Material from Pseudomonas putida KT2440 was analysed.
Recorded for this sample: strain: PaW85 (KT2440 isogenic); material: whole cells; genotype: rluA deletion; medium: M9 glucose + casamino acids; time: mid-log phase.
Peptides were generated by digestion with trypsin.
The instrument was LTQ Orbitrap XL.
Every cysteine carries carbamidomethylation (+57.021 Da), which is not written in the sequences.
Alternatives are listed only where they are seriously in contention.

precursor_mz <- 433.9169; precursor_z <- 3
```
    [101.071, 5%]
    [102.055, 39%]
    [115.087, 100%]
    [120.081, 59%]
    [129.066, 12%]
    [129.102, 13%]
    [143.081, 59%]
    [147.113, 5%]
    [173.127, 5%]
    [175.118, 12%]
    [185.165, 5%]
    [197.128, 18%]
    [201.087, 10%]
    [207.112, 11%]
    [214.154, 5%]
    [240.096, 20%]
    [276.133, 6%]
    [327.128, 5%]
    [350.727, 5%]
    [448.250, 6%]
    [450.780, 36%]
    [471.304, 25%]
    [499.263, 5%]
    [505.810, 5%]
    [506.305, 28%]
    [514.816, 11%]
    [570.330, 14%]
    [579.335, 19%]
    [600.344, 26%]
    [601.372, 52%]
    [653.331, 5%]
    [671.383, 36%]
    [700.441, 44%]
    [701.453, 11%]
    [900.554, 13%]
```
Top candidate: AAEQSIVNALRK
P(correct): 99%
Modifications: none; Calculated monoisotopic mass: 1298.7306 Da; Precursor mass error: -1.4 ppm; Matched intensity: 63%; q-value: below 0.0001; Measured neutral mass: 1298.729 Da; Residues the ladder does not order: S5-I6, N8-R11
Peaks accounted for: a2 = 115.087, b2 = 143.081, y5 = 601.372, y6 = 700.441, Imm-E = 102.055, y8 2+ = 450.780, y9-NH3 2+ = 506.305, y10 2+ = 579.335, y10-H2O 2+ = 570.330, y8 = 900.554, y1-H2O = 129.102, y9 2+ = 514.816, internal AE = 201.087, y1 = 147.113, Imm-Q = 101.071, y6 2+ = 350.727, y9-H2O 2+ = 505.810